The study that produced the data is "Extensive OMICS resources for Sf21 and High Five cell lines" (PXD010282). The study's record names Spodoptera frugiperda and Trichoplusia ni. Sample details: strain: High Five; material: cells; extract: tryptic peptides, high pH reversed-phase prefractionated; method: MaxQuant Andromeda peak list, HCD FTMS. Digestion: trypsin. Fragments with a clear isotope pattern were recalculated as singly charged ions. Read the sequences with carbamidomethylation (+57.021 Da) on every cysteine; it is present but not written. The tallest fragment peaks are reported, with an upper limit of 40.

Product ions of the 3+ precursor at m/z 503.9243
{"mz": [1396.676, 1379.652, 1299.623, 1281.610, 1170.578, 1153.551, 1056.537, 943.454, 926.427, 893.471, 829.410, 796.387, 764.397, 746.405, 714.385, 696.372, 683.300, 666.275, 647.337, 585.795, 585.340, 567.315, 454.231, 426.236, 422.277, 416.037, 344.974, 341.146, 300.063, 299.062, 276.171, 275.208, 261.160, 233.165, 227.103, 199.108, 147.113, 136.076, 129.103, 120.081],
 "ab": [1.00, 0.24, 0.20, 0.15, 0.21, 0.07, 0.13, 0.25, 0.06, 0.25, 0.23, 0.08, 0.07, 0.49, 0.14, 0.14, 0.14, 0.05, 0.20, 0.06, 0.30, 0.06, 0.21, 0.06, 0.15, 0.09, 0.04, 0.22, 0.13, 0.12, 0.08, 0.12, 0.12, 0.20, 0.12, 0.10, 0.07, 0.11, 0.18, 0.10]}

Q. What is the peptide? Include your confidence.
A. LPENLNDEYFKK
Posterior probability: 0.99
Other candidates: none in contention

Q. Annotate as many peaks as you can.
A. 120.08 -> F immonium, 129.10 -> y1-H2O, 136.08 -> Y immonium, 147.11 -> y1, 199.11 -> internal PE-CO, 227.10 -> internal PE, 275.21 -> y2, 276.17 -> internal FK, 341.15 -> internal PEN, 422.28 -> y3, 426.24 -> a4, 454.23 -> b4, 567.32 -> b5, 585.34 -> y4, 585.80 -> y9++, 683.30 -> internal PENLND, 696.37 -> y5-H2O, 714.39 -> y5, 796.39 -> b7, 829.41 -> y6, 926.43 -> y7-NH3, 943.45 -> y7, 1056.54 -> y8, 1153.55 -> y9-NH3, 1170.58 -> y9, 1281.61 -> y10-H2O, 1299.62 -> y10, 1379.65 -> y11-NH3, 1396.68 -> y11

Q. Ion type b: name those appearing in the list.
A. b4, b5 and b7.

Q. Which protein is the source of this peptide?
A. Large ribosomal subunit protein eL6 (LOC113503104, A0A7E5WJ27, Trichoplusia ni), residues 185 to 196.

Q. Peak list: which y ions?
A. y1, y2, y3, y4, y5, y6, y7, y8, y9, y10 and y11.

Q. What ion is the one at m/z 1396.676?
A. The peak at m/z 1396.676 belongs to y11, i.e. the last 11 residues (PENLNDEYFKK), charge 1+.